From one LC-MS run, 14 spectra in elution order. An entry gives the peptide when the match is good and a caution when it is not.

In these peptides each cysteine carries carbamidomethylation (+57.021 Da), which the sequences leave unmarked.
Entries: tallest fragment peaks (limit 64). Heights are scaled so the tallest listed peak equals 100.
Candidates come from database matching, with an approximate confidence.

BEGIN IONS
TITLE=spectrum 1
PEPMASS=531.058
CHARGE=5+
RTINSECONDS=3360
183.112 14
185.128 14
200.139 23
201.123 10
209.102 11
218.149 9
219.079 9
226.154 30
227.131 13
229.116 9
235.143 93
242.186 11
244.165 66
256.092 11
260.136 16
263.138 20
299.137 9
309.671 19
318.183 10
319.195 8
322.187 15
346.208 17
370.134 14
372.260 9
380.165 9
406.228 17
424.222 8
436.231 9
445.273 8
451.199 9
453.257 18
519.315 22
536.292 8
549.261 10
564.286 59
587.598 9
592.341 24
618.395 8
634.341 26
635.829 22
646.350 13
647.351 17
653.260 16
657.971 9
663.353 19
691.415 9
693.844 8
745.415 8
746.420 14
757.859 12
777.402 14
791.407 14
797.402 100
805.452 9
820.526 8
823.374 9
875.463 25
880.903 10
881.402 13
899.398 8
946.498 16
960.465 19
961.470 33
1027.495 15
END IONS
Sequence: LAHGGQVNLDMEDHRDEDFVKPK picked at isotope +1
Confidence: fairly high
Other candidates: none
Residues the ladder does not order: L1-A2, E12-D13, H14-D18, F19-V20, P22-K23
Labelled peaks: 185.128 = b2; 226.154 = y2-H2O; 244.165 = y2; 322.187 = b3; 372.260 = y3; 380.165 = internal-HGGQ; 424.222 = y10³⁺; 436.231 = b5; 536.292 = a6; 549.261 = y13³⁺; 564.286 = b6; 587.598 = y14³⁺; 618.395 = y5; 635.829 = y10²⁺; 663.353 = b7; 757.859 = y12²⁺; 777.402 = b8; 823.374 = y13²⁺; 880.903 = y14²⁺; 881.402 = y14²⁺+i; 960.465 = y8-NH3; 961.470 = y8-NH3+i

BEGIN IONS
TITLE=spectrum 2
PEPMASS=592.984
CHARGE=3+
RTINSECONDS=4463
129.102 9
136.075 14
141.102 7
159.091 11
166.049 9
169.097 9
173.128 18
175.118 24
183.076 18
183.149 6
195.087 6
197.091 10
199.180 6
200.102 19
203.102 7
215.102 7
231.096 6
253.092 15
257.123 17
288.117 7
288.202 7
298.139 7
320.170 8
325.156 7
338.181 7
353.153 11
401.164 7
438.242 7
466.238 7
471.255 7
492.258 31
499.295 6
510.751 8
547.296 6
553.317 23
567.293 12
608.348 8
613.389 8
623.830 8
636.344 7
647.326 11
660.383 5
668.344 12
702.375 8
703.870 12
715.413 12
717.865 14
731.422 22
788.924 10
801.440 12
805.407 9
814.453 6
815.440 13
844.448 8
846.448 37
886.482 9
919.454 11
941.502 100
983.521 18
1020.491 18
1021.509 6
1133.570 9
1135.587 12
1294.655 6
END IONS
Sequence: AQGLLSAGHPEGEQIIR picked at isotope +1
Confidence: fairly high
Other candidates: none
Residues the ladder does not order: A1-Q2, S6-A7, G8-H9, G12-I15
Labelled peaks: 175.118 = y1; 183.076 = b2-NH3; 200.102 = b2; 257.123 = b3; 288.202 = y2; 353.153 = internal-SAGH; 471.255 = y8²⁺; 647.326 = y12²⁺; 703.870 = y13²⁺; 715.413 = y6; 788.924 = y15²⁺; 844.448 = y7; 941.502 = y8; 1135.587 = y10

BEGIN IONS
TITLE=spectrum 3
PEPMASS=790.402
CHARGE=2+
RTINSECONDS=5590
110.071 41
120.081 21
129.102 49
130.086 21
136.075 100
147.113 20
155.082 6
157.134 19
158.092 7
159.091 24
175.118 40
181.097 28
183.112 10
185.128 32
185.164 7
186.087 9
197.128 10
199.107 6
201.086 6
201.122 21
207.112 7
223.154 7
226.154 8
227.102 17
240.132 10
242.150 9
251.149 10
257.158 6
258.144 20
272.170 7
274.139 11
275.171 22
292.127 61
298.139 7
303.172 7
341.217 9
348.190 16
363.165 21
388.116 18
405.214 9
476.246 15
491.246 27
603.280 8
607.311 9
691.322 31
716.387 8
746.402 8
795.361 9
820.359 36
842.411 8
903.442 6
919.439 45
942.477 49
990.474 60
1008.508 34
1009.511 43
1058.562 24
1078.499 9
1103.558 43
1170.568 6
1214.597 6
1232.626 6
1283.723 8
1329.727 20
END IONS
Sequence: IAYQLAVEAESEQK picked at isotope +1
Confidence: fairly high
Other candidates: none
Residues the ladder does not order: I1-A2, A9-E10, S11-E12
Labelled peaks: 129.102 = y1-H2O; 130.086 = y1-NH3; 136.075 = imm Y; 147.113 = y1; 157.134 = a2; 185.128 = b2; 201.086 = internal-EA; 242.150 = internal-QL; 257.158 = y2-H2O; 258.144 = y2-NH3; 275.171 = y2; 292.127 = internal-YQ; 348.190 = b3; 363.165 = internal-AYQ; 405.214 = internal-YQL; 476.246 = b4; 491.246 = y4; 607.311 = y11-H2O²⁺; 691.322 = y6; 820.359 = y7; 919.439 = y8; 942.477 = b9-NH3; 990.474 = y9; 1103.558 = y10; 1214.597 = y11-NH3

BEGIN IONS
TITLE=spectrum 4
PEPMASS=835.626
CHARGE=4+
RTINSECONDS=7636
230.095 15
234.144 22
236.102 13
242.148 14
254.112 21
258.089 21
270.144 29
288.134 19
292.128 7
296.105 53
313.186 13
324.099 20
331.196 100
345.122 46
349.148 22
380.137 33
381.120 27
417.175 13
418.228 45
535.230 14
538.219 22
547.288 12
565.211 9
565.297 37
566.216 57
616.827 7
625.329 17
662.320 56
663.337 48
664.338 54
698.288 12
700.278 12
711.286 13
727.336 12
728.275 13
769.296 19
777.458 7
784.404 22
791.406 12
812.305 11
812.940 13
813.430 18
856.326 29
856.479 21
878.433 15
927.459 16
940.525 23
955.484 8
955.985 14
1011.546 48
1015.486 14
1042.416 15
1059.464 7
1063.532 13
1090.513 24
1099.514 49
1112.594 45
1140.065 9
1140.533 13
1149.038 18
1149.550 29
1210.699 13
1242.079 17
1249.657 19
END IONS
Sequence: SPCYGYQWVSEEHEEAHHTAYLVFSPSK picked at isotope +1
Confidence: fairly high
Other candidates: none
Residues the ladder does not order: S1-C3, Y4-G5, S10-H17, L22-V23, S27-K28
Labelled peaks: 230.095 = internal-PC-CO; 234.144 = y2; 258.089 = internal-PC; 292.128 = internal-YQ; 296.105 = internal-CY-CO; 313.186 = y3-H2O; 324.099 = internal-CY; 331.196 = y3; 345.122 = b3; 349.148 = internal-GYQ; 381.120 = internal-CYG; 418.228 = y4; 535.230 = internal-GYQW; 547.288 = y5-H2O; 565.211 = b5; 565.297 = y5; 566.216 = b5+i; 616.827 = y11-NH3²⁺; 625.329 = y11²⁺; 700.278 = a6; 728.275 = b6; 769.296 = internal-PCYGYQ; 777.458 = y7; 856.326 = b7; 940.525 = y8; 1011.546 = y9; 1042.416 = b8; 1090.513 = y19-H2O²⁺; 1099.514 = y19²⁺; 1112.594 = y10; 1140.533 = y20-NH3²⁺; 1149.038 = y20²⁺; 1242.079 = y21²⁺; 1249.657 = y11

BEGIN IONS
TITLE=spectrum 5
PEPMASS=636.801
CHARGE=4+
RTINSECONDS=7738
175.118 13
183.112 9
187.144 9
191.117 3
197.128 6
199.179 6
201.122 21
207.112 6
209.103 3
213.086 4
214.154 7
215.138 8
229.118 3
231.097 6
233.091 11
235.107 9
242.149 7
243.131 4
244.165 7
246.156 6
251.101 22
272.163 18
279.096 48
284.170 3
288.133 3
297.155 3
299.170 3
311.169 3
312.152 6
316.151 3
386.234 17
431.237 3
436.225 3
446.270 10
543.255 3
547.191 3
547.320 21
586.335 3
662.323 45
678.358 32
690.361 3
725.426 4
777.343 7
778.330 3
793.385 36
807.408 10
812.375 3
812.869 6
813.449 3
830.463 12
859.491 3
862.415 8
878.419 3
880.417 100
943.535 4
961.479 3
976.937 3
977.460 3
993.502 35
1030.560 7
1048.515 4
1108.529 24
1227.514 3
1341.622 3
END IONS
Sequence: [Acetyl]-WMPGSVPNHPKYDISDMTSIAR
Confidence: fairly high
Other candidates: none
Residues the ladder does not order: W1-Y12, S19-I20
Labelled peaks: 175.118 = y1; 183.112 = internal-IS-H2O; 197.128 = internal-VP; 201.122 = internal-IS; 229.118 = internal-DI; 246.156 = y2; 251.101 = internal-YD-CO; 279.096 = internal-YD; 311.169 = internal-VPN; 316.151 = internal-DIS; 446.270 = y4; 547.320 = y5; 678.358 = y6; 793.385 = y7; 862.415 = y8-H2O; 880.417 = y8; 993.502 = y9; 1108.529 = y10

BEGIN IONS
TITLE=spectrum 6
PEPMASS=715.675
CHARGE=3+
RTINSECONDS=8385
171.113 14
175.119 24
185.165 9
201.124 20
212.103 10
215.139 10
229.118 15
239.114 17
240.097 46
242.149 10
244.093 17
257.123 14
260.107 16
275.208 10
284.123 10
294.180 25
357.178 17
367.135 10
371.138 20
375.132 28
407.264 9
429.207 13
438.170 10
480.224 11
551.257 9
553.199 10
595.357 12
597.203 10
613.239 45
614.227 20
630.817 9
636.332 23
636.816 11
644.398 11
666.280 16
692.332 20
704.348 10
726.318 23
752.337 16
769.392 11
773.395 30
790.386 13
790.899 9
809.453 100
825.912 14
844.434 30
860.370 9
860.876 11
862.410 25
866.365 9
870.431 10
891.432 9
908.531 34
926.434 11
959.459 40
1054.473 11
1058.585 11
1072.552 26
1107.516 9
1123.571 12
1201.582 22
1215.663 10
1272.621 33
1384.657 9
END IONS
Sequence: QQMQDIQAEIDAHNDIFK picked at isotope +1
Confidence: fairly high
Other candidates: none
Residues the ladder does not order: M3-Q7, N14-D15, F17-K18
Labelled peaks: 201.124 = internal-DI-CO; 229.118 = internal-DI; 239.114 = b2-H2O; 240.097 = b2-NH3; 242.149 = internal-IQ; 244.093 = internal-QD; 257.123 = b2; 260.107 = internal-QM; 294.180 = y2; 357.178 = internal-QDI; 367.135 = internal-HND; 371.138 = b3-NH3; 375.132 = internal-MQD; 407.264 = y3; 438.170 = internal-DAHN; 480.224 = y8²⁺; 613.239 = b5-H2O; 614.227 = b5-NH3; 636.332 = y5; 636.816 = y11²⁺; 692.332 = y12-NH3²⁺; 726.318 = b6-H2O; 773.395 = y6; 844.434 = y7; 860.370 = b15-H2O²⁺; 860.876 = b15-NH3²⁺; 959.459 = y8; 1054.473 = b9-H2O; 1072.552 = y9; 1201.582 = y10; 1272.621 = y11

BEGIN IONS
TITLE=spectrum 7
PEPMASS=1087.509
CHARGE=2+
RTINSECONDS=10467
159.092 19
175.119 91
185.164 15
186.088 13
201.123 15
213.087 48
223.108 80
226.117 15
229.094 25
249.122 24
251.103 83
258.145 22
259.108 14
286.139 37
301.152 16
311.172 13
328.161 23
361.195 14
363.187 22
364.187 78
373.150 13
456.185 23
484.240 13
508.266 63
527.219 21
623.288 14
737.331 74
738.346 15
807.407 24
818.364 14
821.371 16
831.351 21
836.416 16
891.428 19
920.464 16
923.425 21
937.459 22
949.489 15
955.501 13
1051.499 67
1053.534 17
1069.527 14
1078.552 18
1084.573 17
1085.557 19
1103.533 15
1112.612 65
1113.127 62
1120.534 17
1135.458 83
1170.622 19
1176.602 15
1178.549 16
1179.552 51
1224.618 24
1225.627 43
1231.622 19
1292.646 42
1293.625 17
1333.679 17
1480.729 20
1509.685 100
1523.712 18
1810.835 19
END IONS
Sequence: SYIATQGCLQNTVNDFWR picked at isotope +1
Confidence: medium
Other candidates: SYIATQ[Deamidated]GCLQNTVNDFWR (very low)
Deamidation and a 13C precursor both add about 1 Da.
Labelled peaks, taking the likeliest candidate: 159.092 = imm W; 175.119 = y1; 186.088 = internal-QG; 201.123 = internal-TV; 223.108 = a2; 251.103 = b2; 301.152 = internal-ATQ; 361.195 = y2; 364.187 = b3; 508.266 = y3; 623.288 = y4; 737.331 = y5; 836.416 = y6; 937.459 = y7; 1051.499 = y8; 1179.552 = y9; 1292.646 = y10; 1509.685 = y12

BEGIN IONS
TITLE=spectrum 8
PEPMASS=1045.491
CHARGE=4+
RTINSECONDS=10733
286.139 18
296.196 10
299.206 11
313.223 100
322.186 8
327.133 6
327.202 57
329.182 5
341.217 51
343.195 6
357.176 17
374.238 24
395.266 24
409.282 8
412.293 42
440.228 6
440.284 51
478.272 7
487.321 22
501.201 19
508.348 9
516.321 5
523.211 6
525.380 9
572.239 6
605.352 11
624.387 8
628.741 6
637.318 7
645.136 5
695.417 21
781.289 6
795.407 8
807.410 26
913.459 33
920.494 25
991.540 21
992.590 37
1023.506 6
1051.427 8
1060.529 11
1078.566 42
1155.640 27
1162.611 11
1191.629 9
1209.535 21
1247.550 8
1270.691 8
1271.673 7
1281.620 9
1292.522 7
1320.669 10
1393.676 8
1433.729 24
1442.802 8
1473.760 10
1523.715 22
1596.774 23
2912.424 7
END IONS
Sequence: LGGIVLPNDGQCHLENNMYTMSHYYDYPSIAHLVQK picked at isotope +1
Confidence: very low
Other candidates: LGGIVLPNDGQCHLEN[Deamidated]NMYTMSHYYDYPSIAHLVQK (very low); LGGIVLPNDGQCHLENN[Deamidated]MYTMSHYYDYPSIAHLVQK (very low); LGGIVLPN[Deamidated]DGQCHLENNMYTMSHYYDYPSIAHLVQK (very low)
Labelled peaks, taking the likeliest candidate: 313.223 = a4; 322.186 = internal-IAH; 327.202 = internal-GGIV; 341.217 = b4; 357.176 = internal-LEN; 374.238 = y3; 412.293 = a5; 440.284 = b5; 478.272 = internal-HLVQ; 487.321 = y4; 624.387 = y5; 695.417 = y6; 992.590 = y9; 1155.640 = y10; 1270.691 = y11; 1433.729 = y12; 1596.774 = y13

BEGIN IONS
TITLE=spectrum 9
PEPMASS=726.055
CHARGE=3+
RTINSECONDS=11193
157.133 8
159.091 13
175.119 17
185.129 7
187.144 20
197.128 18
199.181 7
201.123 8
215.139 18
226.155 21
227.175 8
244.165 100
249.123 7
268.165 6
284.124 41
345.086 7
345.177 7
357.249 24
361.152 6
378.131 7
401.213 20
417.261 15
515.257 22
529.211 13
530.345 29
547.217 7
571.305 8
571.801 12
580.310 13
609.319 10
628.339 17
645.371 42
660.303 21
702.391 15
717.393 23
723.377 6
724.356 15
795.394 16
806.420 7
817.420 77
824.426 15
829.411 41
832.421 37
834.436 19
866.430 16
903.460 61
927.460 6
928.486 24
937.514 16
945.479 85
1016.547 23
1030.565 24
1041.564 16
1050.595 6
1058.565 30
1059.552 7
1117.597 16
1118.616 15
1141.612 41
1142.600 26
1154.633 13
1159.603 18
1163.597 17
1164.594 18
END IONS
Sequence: RLFLDGDQLTLADCSLLPK picked at isotope +1
Confidence: fairly high
Other candidates: none
Residues the ladder does not order: R1-F3, C14-L16, P18-K19
Labelled peaks: 157.133 = internal-LA-CO; 185.129 = internal-LA; 187.144 = internal-LT-CO; 197.128 = internal-LT-H2O; 199.181 = internal-LL-CO; 201.123 = internal-SL; 215.139 = internal-LT; 226.155 = y2-H2O; 227.175 = internal-LL; 244.165 = y2; 357.249 = y3; 361.152 = internal-CSL; 417.261 = b3; 530.345 = b4; 571.305 = b10-H2O²⁺; 571.801 = b10-NH3²⁺; 580.310 = b10²⁺; 628.339 = b5-NH3; 645.371 = b5; 702.391 = b6; 717.393 = y6; 817.420 = b7; 832.421 = y7; 903.460 = y8; 927.460 = b8-H2O; 945.479 = b8; 1016.547 = y9; 1030.565 = a9; 1058.565 = b9; 1117.597 = y10; 1141.612 = b10-H2O; 1159.603 = b10

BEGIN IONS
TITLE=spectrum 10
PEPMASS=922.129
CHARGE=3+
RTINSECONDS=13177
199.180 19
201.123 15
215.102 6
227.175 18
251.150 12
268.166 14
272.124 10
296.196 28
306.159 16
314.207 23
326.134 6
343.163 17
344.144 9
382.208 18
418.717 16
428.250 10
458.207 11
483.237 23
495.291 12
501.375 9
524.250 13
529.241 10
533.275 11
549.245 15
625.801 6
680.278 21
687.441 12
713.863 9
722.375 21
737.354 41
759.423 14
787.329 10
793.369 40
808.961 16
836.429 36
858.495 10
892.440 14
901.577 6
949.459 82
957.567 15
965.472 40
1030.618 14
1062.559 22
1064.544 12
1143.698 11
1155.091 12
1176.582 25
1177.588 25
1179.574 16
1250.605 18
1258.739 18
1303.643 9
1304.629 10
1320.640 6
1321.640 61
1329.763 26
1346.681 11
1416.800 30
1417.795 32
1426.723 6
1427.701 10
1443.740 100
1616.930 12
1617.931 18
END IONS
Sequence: HLGN[Deamidated]TVNVEVDAAPGLNLGVIMNEMR
Confidence: fairly high
Other candidates: HLGNTVN[Deamidated]VEVDAAPGLNLGVIMNEMR (very low)
The peaks do not settle the modification site.
Residues the ladder does not order: H1-L2, G3-T5, V6-N7, G15-L16, N23-E24, M25-R26
Labelled peaks, taking the likeliest candidate: 201.123 = internal-TV; 215.102 = internal-VD; 251.150 = b2; 268.166 = internal-PGL; 306.159 = y2; 326.134 = internal-EVD-H2O; 343.163 = internal-NVE; 344.144 = internal-EVD; 382.208 = internal-PGLN; 418.717 = b8²⁺; 483.237 = b9²⁺; 495.291 = internal-PGLNL; 524.250 = b5; 549.245 = y4; 625.801 = b12²⁺; 680.278 = y5; 713.863 = y13-NH3²⁺; 722.375 = y13²⁺; 737.354 = b7; 793.369 = y6; 836.429 = b8; 892.440 = y7; 949.459 = y8; 965.472 = b9; 1062.559 = y9; 1064.544 = b10; 1176.582 = y10; 1177.588 = y10+i; 1179.574 = b11; 1250.605 = b12; 1303.643 = b13-H2O; 1304.629 = b13-NH3; 1321.640 = b13; 1346.681 = y12; 1426.723 = y13-NH3; 1443.740 = y13

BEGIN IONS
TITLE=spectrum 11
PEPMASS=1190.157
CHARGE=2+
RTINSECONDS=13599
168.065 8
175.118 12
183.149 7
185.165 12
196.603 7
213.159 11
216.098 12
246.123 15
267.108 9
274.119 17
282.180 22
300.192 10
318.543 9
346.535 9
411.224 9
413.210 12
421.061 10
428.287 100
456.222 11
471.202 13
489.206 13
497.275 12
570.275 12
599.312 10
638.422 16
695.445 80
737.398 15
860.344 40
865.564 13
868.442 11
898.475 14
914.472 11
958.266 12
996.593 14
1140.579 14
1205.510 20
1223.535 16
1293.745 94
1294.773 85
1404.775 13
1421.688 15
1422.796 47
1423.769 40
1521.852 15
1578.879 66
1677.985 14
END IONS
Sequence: IVSWSQVGVEPSIMGIGPIPAIK picked at isotope +1
Confidence: medium
Other candidates: IVSWSQ[Deamidated]VGVEPSIMGIGPIPAIK (very low)
Deamidation and a 13C precursor both add about 1 Da.
Labelled peaks, taking the likeliest candidate: 185.165 = a2; 213.159 = b2; 216.098 = internal-SQ; 246.123 = internal-SW-CO; 274.119 = internal-SW; 282.180 = b3-H2O; 300.192 = b3; 428.287 = y4; 489.206 = internal-SWSQ; 638.422 = y6; 695.445 = y7; 865.564 = y9; 996.593 = y10; 1293.745 = y13; 1404.775 = y14-H2O; 1422.796 = y14; 1521.852 = y15; 1578.879 = y16; 1677.985 = y17

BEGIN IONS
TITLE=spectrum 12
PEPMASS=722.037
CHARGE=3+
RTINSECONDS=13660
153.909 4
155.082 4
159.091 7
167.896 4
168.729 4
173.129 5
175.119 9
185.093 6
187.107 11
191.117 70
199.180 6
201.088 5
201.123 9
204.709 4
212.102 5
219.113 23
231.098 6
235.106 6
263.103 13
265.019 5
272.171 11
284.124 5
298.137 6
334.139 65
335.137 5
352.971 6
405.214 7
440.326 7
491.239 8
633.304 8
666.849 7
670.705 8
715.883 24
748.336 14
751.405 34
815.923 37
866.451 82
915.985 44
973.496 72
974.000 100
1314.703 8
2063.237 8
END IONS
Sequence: AFDVTEAVNFWQQLSRPR
Confidence: fairly high
Other candidates: none
Residues the ladder does not order: A1-F2, V8-R16
Labelled peaks: 159.091 = imm W; 173.129 = internal-VT-CO; 175.119 = y1; 191.117 = a2; 201.088 = internal-EA; 201.123 = internal-VT; 219.113 = b2; 231.098 = internal-TE; 235.106 = internal-FD-CO; 263.103 = internal-FD; 272.171 = y2; 334.139 = b3; 715.883 = y11²⁺; 751.405 = y12²⁺; 815.923 = y13²⁺; 866.451 = y14²⁺; 915.985 = y15²⁺; 973.496 = y16²⁺; 974.000 = y16²⁺+i

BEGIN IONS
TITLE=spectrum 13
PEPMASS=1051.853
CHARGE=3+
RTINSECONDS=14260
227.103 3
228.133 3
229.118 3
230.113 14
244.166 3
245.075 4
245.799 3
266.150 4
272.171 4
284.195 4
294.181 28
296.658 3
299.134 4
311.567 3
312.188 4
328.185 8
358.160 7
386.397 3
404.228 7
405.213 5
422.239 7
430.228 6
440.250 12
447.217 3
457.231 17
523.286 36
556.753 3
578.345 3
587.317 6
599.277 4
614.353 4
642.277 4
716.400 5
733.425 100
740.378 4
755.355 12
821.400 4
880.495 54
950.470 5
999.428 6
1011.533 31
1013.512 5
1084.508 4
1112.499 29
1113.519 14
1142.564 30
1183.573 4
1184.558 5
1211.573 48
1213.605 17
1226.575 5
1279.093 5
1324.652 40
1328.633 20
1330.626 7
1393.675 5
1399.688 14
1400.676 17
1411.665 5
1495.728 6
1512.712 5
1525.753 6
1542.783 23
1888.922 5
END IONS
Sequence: VIDELSSCHAVLSTQLADAMMFPITQFK picked at isotope +1
Confidence: fairly high
Other candidates: none
Residues the ladder does not order: V1-D3, L5-A10, Q15-L16, P23-I24, F27-K28
Labelled peaks: 229.118 = internal-ID; 230.113 = internal-TQ; 245.075 = internal-DE; 284.195 = internal-AVL; 294.181 = y2; 328.185 = b3; 358.160 = internal-IDE; 404.228 = y3-H2O; 405.213 = y3-NH3; 422.239 = y3; 430.228 = internal-LSTQ; 440.250 = internal-PITQ; 457.231 = b4; 523.286 = y4; 556.753 = b10²⁺; 587.317 = internal-PITQF; 716.400 = y6-NH3; 733.425 = y6; 880.495 = y7; 1011.533 = y8; 1084.508 = a10; 1112.499 = b10; 1142.564 = y9; 1183.573 = a11; 1211.573 = b11; 1213.605 = y10; 1324.652 = b12; 1328.633 = y11; 1393.675 = b13-H2O; 1399.688 = y12; 1411.665 = b13; 1495.728 = y13-NH3; 1512.712 = b14

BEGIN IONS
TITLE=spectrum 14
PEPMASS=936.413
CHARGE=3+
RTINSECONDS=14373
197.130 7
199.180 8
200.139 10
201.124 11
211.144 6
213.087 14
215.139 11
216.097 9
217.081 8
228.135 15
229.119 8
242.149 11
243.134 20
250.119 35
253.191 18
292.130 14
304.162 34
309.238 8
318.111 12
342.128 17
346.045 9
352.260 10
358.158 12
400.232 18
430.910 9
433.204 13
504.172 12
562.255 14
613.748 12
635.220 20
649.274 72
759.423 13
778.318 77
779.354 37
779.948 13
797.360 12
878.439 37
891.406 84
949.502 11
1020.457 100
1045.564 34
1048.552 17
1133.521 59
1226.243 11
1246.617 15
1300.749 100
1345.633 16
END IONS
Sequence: GMEADMPDEINIDELLELESEEER picked at isotope +1
Confidence: medium
Other candidates: GMEADMPDEIN[Deamidated]IDELLELESEEER (very low)
Deamidation and a 13C precursor both add about 1 Da.
Labelled peaks, taking the likeliest candidate: 200.139 = internal-IN-CO; 201.124 = internal-ID-CO; 213.087 = internal-PD; 215.139 = internal-EI-CO; 217.081 = internal-ES; 228.135 = internal-IN; 229.119 = internal-ID; 243.134 = internal-EI; 304.162 = y2; 318.111 = b3; 342.128 = internal-PDE; 358.158 = internal-DEI; 433.204 = y3; 504.172 = b5; 562.255 = y4; 635.220 = b6; 649.274 = y5; 778.318 = y6; 891.406 = y7; 1020.457 = y8; 1133.521 = y9; 1246.617 = y10

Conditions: The sample was prepared from Homo sapiens. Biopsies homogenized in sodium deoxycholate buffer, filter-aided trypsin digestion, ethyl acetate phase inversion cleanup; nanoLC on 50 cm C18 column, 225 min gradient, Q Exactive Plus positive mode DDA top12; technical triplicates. The sample: material: colon mucosa biopsy; clinical group: rheumatoid arthritis, gastrointestinal healthy; method: label-free LC-MS/MS, Q Exactive Plus, positive DDA. Proteins were subjected to digestion with trypsin. Precursor fragmentation: HCD.